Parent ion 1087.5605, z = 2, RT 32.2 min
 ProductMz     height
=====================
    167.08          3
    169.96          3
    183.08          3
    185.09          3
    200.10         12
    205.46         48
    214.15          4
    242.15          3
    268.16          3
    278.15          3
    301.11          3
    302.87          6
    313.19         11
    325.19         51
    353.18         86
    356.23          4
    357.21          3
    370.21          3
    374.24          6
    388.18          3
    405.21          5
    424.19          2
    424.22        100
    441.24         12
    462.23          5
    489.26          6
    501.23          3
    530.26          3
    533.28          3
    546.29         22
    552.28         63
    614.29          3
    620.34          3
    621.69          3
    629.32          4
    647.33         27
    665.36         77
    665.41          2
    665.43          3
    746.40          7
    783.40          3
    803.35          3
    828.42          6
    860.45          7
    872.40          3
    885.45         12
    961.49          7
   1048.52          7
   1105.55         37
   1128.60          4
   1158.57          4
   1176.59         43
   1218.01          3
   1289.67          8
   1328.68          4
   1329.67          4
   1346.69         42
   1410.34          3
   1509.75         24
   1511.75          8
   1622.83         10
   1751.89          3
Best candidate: [-17.0265]-QAGIAQLYGIAGSTNVTGDQVK [99%]
Modified residues: cyclisation to pyroglutamate on the N-terminus | Molecular formula: C94H152N26O33 | Calculated mass: 2173.1015 Da | Mass error: +2.3 ppm | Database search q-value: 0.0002 | Precursor neutral mass: 2173.106 Da | Order not shown by the fragments: Q1-A2, G3-I4, Q20-K22
Interpreted peaks:
b2	183.08
internal-AQ	200.10
internal-QL-CO	214.15
internal-QL	242.15
internal-GDQ	301.11
internal-IAQ	313.19
a4	325.19
b4	353.18
y3-H2O	356.23
y3-NH3	357.21
internal-GIAQ	370.21
y3	374.24
internal-QLY	405.21
b5	424.22
internal-QLYG	462.23
y4	489.26
y5	546.29
b6	552.28
y6-H2O	629.32
y6	647.33
b7	665.36
y7	746.40
b8	828.42
y8	860.45
b9	885.45
y9	961.49
y10	1048.52
y11	1105.55
y12-H2O	1158.57
y12	1176.59
y13	1289.67
y14-H2O	1328.68
y14-NH3	1329.67
y14	1346.69
y15	1509.75
y16	1622.83

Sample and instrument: The sample was prepared from Mus musculus. Proteins were cut into peptides with trypsin. Instrument: Q Exactive (fragmentation by HCD).